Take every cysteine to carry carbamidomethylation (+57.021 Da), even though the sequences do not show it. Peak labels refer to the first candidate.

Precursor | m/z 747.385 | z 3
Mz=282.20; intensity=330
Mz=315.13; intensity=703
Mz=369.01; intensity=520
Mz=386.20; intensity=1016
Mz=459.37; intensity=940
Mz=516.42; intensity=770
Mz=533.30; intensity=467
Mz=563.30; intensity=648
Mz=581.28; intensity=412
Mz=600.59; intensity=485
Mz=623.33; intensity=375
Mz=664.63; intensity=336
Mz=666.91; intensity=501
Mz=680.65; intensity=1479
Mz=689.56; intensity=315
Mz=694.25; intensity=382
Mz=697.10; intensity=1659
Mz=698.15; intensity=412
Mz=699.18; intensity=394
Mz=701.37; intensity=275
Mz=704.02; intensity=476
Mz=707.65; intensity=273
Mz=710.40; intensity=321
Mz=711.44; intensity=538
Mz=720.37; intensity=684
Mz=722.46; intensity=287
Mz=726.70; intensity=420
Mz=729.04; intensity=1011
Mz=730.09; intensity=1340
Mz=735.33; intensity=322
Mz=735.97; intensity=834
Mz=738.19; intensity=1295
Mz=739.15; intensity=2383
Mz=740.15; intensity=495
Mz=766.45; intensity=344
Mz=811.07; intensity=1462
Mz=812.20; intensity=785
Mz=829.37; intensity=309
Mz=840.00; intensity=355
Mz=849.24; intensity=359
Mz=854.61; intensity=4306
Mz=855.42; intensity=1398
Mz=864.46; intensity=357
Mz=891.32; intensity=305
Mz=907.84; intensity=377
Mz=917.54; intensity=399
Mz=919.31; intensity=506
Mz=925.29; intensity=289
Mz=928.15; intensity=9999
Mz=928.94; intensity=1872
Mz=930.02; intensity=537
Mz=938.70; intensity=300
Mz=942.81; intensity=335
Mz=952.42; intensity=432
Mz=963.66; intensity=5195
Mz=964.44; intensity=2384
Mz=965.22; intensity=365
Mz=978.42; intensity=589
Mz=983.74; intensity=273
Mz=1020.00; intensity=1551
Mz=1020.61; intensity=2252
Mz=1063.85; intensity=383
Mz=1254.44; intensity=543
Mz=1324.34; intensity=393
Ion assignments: 563.30 y5 | 282.20 y5++ | 917.54 y8 | 623.33 y11++ | 697.10 y12++ | 811.07 y14++ | 854.61 y15++ | 928.15 y16++ | 963.66 y17++ | 1020.00 y18++ | 680.65 y18+++ | 315.13 b3 | 386.20 b4 | 533.30 b5 | 978.42 b9-NH3
Best hit: SNLAFSEVFNVDPEKPPPPR
Confidence: confident
Calculated monoisotopic mass: 2239.1273 Da; Intensity explained: 49%; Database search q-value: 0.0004; From protein: Uncharacterized protein (KP509_38G046400, A0A8T2Q3I6); Residues: 552-571; Species: Ceratopteris richardii

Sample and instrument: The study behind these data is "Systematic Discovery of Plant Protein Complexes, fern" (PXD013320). Species: Ceratopteris richardii. Frozen fronds powdered, extracted in Tris/NaCl/NP40 buffer, fractionated by SEC (BioSep SEC-s4000), SP3 bead digestion with trypsin, C18 desalting, Orbitrap Fusion data-dependent CID, 75 min gradient. Conditions of this sample: run type: fraction series; material: frond extract; extract: native extract, size exclusion chromatography. Proteins were digested with trypsin. Analysis was carried out on Orbitrap Fusion. Fragment masses are of low resolution, good to about 0.5 m/z.